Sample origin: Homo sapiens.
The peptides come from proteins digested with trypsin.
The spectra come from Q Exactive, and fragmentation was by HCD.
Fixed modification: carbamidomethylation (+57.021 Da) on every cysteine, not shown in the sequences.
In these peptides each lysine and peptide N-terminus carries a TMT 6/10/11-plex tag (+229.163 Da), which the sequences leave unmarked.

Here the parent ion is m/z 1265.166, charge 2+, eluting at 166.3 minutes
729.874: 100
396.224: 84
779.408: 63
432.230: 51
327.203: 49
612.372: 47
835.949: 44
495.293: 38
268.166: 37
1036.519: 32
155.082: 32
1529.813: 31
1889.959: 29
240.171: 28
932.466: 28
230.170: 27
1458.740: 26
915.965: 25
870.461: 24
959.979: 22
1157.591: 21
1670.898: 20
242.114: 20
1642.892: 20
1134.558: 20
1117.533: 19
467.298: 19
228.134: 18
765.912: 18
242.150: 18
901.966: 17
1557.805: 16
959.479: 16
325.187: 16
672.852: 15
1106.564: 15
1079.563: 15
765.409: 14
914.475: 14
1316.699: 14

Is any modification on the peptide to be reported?
No, none to report.

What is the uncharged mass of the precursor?
That works out to 2528.317 Da: (m/z − 1.00728) × 2.

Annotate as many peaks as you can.
612.372 -> y6, 432.230 -> b2 +SD, 932.466 -> b6, 1134.558 -> b8 +TT, 672.852 -> b10 2+ +PL, 1458.740 -> b11 +N, 729.874 -> b11 2+, 1557.805 -> b12 +V, 779.408 -> b12 2+, 1670.898 -> b13 +L, 835.949 -> b13 2+, 915.965 -> b14 2+ +C, 959.479 -> b15 2+ +S, 1036.519 -> b17 2+ +PG, 327.203 -> y3-H2O, 1117.533 -> b8-NH3, 1106.564 -> a8, 1529.813 -> a12, 1642.892 -> a13, 155.082 -> int(PG), 228.134 -> int(LN), 242.114 -> int(SPG), 242.150 -> int(IQ), 268.166 -> int(PGI), 325.187 -> int(PLN), 396.224 -> int(PGIQ), 495.293 -> int(PGIQV), 230.170 -> cleaved tag, 959.979 -> b15 2+ isotope

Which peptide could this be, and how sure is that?
- SDTQRDTTPLNVLCSPGIQVV - 99%

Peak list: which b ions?
b2, b6, b8, b10, b11, b12, b13, b14, b15 and b17.

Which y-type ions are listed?
y6.

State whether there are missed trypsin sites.
The chain stayed uncut after R5, which makes 1.